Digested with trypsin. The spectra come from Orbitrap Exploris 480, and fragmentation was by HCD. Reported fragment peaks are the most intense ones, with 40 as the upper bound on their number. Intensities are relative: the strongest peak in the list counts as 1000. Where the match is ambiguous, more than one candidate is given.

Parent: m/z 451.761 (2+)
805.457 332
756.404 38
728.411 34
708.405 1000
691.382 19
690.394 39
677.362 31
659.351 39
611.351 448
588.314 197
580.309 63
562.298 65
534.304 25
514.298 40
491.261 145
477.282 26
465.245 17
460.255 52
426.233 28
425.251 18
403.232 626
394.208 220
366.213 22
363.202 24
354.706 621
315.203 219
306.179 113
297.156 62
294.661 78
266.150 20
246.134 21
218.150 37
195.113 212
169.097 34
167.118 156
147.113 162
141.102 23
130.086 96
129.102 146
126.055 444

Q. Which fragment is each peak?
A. y1 +K (147.113), y2 +A (218.150), y3 +P (315.203), y5 +AQ (514.298), y6 +P (611.351), y6++ (306.179), y7 +P (708.405), y7++ (354.706), y8 +P (805.457), y8++ (403.232), b2 +PP (195.113), b5 +PPA (460.255), b6 +Q (588.314), b8 +PA (756.404), y1-H2O (129.102), y1-NH3 (130.086), y4-H2O (425.251), y4-NH3 (426.233), y7-NH3 (691.382), a2 (167.118), a8 (728.411), int. PA-CO (141.102), int. PA (169.097), int. PPA (266.150), int. PAQ (297.156), int. PPPA (363.202), int. PPAQ (394.208), int. PAQPA (465.245), int. PPPAQ (491.261), int. PPAQPA (562.298)

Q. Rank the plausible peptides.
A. PPPPAQPAK (90%)